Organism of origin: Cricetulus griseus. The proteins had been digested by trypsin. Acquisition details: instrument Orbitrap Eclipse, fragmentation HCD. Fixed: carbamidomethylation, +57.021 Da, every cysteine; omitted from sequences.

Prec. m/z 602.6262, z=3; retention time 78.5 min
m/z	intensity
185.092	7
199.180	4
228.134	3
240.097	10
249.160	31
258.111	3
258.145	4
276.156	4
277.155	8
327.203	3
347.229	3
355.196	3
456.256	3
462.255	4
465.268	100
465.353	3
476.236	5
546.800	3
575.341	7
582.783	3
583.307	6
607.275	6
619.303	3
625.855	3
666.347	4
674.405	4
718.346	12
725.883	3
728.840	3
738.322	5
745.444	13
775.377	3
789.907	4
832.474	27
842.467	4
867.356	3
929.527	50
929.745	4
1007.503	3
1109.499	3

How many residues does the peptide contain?
Residue count: 15.

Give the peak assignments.
y2 (276.16) | y4 (476.24) | y5 (607.28) | y6 (738.32) | y7 (867.36) | y9 (1109.50) | y10(2+) (619.30) | y12(2+) (718.35) | b2 (258.11) | y2-H2O (258.15) | b2-H2O (240.10)

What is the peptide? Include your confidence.
1. EQLPTKELEMMAEEK: 0.99
Probable co-eluting peptide: LYPSAVLDTVK (2+), giving b2 (277.16) | y3 (347.23) | y4 (462.26) | y5 (575.34) | y7 (745.44) | y8 (832.47) | y9 (929.53)